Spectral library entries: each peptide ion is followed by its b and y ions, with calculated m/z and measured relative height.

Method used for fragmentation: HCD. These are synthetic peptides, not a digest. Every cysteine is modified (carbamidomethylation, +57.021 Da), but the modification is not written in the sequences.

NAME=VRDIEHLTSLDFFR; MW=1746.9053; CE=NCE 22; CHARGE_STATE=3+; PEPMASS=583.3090
# mass/charge,int,label
175.119,0.06,y1
371.204,0.04,b3
375.698,0.85,b6(2+)
432.240,1.00,b7(2+)
469.256,0.15,y3
482.764,0.60,b8(2+)
499.769,0.08,y8(2+)
526.280,0.21,b9(2+)
568.298,0.13,y9(2+)
582.822,0.85,b10(2+)
613.330,0.13,b5
640.336,0.26,b11(2+)
689.362,0.08,y11(2+)
697.367,0.11,y5
713.870,0.04,b12(2+)
746.875,0.04,y12(2+)
750.389,0.25,b6
784.399,0.38,y6
787.404,0.08,b13(2+)
885.446,0.66,y7
964.521,0.02,b8
998.531,0.11,y8

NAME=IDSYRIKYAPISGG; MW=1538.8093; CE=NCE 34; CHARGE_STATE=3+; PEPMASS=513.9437
# mass/charge,int,label
133.061,1.00,y2
220.093,0.52,y3
229.118,0.29,b2
316.150,0.03,b3
430.230,0.09,y5
501.267,0.02,y6
520.282,0.04,b8(2+)
555.801,0.14,b9(2+)
604.327,0.12,b10(2+)
612.840,0.01,y11(2+)
635.315,0.11,b5
656.356,0.05,y12(2+)
660.869,0.04,b11(2+)
704.385,0.01,b12(2+)
713.870,0.09,y13(2+)
748.399,0.06,b6
876.494,0.06,b7
1039.557,0.04,b8
1110.594,0.13,b9
1207.647,0.06,b10

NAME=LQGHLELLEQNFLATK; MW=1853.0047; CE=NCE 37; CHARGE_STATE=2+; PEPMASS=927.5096
# mass/charge,int,label
147.113,0.59,y1
242.150,0.24,b2
248.160,0.84,y2
299.171,0.09,b3
319.198,0.70,y3
432.282,0.49,y4
436.230,0.83,b4
549.314,0.51,b5
579.350,0.29,y5
581.317,0.17,b10(2+)
638.338,0.18,b11(2+)
678.357,0.91,b6
693.393,0.29,y6
711.872,0.15,b12(2+)
791.441,1.00,b7
821.452,0.09,y7
904.525,0.73,b8
950.494,0.31,y8
1033.568,0.47,b9
1063.578,0.30,y9
1161.626,0.21,b10
1176.662,0.22,y10
1275.669,0.33,b11
1305.705,0.29,y11
1418.789,0.08,y12
1422.738,0.06,b12

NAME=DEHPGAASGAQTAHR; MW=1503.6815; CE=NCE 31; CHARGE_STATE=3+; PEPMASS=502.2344
# mass/charge,int,label
156.593,0.04,y2(2+)
175.119,0.26,y1
192.111,0.04,y3(2+)
242.635,0.11,y4(2+)
245.077,0.02,b2
306.664,0.09,y5(2+)
312.178,0.21,y2
339.646,0.02,b7(2+)
342.183,0.09,y6(2+)
370.694,0.07,y7(2+)
382.136,0.57,b3
383.215,0.42,y3
411.672,0.10,b9(2+)
414.210,0.09,y8(2+)
447.191,0.10,b10(2+)
449.728,0.03,y9(2+)
484.263,0.96,y4
511.220,0.02,b11(2+)
513.757,0.11,y11(2+)
536.210,0.04,b5
561.744,0.02,b12(2+)
562.284,1.00,y12(2+)
607.247,0.21,b6
612.321,0.53,y5
630.813,0.04,y13(2+)
678.284,0.23,b7
683.358,0.12,y6
740.380,0.21,y7
765.316,0.08,b8
822.338,0.46,b9
827.412,0.17,y8
893.375,0.26,b10
898.449,0.07,y9
969.486,0.03,y10
1021.433,0.06,b11
1026.508,0.06,y11

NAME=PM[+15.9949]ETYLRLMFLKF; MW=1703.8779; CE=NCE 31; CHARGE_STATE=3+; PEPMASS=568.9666
# mass/charge,int,label
166.086,0.43,y1
245.095,0.23,b2
294.181,0.28,y2
374.138,0.07,b3
407.265,0.05,y3
454.221,0.10,b7(2+)
475.186,0.05,b4
510.763,0.18,b8(2+)
576.283,0.61,b9(2+)
615.857,0.05,y9(2+)
649.817,1.00,b10(2+)
666.381,0.05,y10(2+)
706.359,0.28,b11(2+)
730.902,0.21,y11(2+)
770.407,0.05,b12(2+)
804.420,0.18,y12(2+)
907.434,0.07,b7
1151.559,0.10,b9
1298.627,0.13,b10
1411.711,0.07,b11

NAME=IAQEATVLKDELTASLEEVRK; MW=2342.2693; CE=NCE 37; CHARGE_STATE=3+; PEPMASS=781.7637
# mass/charge,int,label
147.113,0.11,y1
185.128,0.48,b2
303.214,0.15,y2
313.187,0.31,b3
387.229,0.07,y6(2+)
402.282,0.49,y3
430.745,0.10,y7(2+)
442.230,0.14,b4
516.788,0.06,y9(2+)
531.325,0.42,y4
599.819,0.03,b11(2+)
614.314,0.04,b6
660.367,0.70,y5
695.365,0.20,y12(2+)
713.383,0.07,b7
759.412,0.20,y13(2+)
773.452,0.40,y6
815.954,0.21,y14(2+)
826.467,0.05,b8
842.462,0.07,b16(2+)
860.484,1.00,y7
865.488,0.05,y15(2+)
916.012,0.11,y16(2+)
931.521,0.85,y8
951.531,0.13,y17(2+)
1016.052,0.11,y18(2+)
1032.568,0.91,y9
1069.589,0.05,b10
1080.081,0.03,y19(2+)
1115.600,0.11,y20(2+)
1145.652,0.34,y10
1198.631,0.11,b11
1274.695,0.26,y11
1311.715,0.03,b12
1389.722,0.58,y12
1517.817,0.30,y13
1630.901,0.15,y14
1729.969,0.04,y15